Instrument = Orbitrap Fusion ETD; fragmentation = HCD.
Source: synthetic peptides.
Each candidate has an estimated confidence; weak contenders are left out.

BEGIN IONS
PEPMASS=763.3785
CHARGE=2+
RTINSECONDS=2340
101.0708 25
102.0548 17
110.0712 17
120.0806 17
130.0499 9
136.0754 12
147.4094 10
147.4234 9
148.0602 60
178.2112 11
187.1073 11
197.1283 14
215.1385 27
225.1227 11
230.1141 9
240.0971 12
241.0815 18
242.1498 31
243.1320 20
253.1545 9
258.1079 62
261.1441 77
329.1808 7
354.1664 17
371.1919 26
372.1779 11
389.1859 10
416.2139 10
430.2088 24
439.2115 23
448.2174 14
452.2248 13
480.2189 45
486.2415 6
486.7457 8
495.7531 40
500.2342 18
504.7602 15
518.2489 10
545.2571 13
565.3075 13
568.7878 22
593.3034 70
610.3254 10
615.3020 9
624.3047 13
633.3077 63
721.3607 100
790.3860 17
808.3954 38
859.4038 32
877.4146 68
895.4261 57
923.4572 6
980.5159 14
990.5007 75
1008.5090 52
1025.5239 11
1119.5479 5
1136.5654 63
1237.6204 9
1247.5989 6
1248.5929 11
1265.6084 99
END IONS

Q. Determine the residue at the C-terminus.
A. Glutamate, i.e. E.

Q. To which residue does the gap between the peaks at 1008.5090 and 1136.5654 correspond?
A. Observed 128.0564, residue mass 128.0586, matched to glutamine (Q).

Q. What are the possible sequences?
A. DVQHLQSSLQELE
Chance of being right: 0.99

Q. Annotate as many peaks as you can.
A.
Imm-Q 101.0708
Imm-E 102.0548
Imm-H 110.0712
y1-H2O 130.0499
y1 148.0602
a2 187.1073
internal QE-CO 230.1141
internal QE-H2O 240.0971
internal LQ 242.1498
y2-H2O 243.1320
internal QE 258.1079
y2 261.1441
internal LQS 329.1808
internal LQE 371.1919
y3-H2O 372.1779
internal LQSS 416.2139
b8-H2O++ 439.2115
b8++ 448.2174
a4 452.2248
b4 480.2189
b9-H2O++ 495.7531
y4-H2O 500.2342
b9++ 504.7602
y4 518.2489
a5 565.3075
b10++ 568.7878
b5 593.3034
b11-H2O++ 624.3047
b11++ 633.3077
b6 721.3607
b7-H2O 790.3860
b7 808.3954
b8-H2O 877.4146
b8 895.4261
a9 980.5159
b9-H2O 990.5007
b9 1008.5090
b10-NH3 1119.5479
b10 1136.5654
a11 1237.6204
b11-H2O 1247.5989
b11-NH3 1248.5929
b11 1265.6084

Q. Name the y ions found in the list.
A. y1, y2 and y4.

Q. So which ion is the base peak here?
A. The identity of the m/z 721.3607 peak is b6: the first 6 residues (DVQHLQ), charge 1+.

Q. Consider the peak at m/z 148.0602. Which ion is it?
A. m/z 148.0602: y1, the last residue (E), charge 1+.

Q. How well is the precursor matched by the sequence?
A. Referenced to the computed m/z of 763.3783, the error is +0.3 ppm.